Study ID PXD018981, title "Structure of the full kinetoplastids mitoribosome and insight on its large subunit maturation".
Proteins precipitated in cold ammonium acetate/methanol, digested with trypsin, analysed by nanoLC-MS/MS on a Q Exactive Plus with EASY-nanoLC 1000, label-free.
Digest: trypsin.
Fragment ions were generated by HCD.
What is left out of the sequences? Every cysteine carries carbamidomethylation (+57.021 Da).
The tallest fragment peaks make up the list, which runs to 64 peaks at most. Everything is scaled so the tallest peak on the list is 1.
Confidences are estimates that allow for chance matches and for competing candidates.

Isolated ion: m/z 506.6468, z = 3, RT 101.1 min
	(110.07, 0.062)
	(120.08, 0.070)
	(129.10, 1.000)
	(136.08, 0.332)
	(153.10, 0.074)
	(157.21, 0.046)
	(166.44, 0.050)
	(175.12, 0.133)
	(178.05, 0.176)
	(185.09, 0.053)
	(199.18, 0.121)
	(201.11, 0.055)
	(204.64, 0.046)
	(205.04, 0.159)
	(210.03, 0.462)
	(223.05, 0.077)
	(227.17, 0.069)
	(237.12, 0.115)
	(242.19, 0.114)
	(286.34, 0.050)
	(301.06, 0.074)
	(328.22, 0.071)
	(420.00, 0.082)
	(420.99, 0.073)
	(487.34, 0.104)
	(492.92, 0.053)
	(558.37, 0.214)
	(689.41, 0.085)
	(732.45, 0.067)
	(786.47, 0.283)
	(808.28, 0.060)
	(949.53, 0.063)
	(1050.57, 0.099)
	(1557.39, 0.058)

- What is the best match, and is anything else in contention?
  LKLLTYPMALAKR
Confidence: 99%

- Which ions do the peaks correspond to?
  136.08 (Y immonium), 175.12 (y1), 242.19 (b2), 328.22 (LLT internal), 487.34 (y4), 558.37 (y5), 689.41 (y6), 786.47 (y7), 949.53 (y8), 1050.57 (y9)